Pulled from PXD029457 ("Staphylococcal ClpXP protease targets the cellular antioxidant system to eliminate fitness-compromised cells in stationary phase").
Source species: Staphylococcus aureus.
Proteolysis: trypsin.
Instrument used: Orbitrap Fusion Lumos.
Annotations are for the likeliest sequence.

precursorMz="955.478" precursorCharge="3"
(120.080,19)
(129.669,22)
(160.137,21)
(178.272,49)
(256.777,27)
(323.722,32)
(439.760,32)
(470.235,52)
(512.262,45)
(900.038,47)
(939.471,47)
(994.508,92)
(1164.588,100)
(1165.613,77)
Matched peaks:
- y4, 470.24
- y8, 939.47
- y10, 1164.59
- b5, 512.26
- b10, 994.51
- Imm-F, 120.08
Sequence: HLGGFPISGQFLAC[Carbamidomethyl]TNPQVIEQHDAK (prob. 0.60)
Measured neutral mass: 2863.412 Da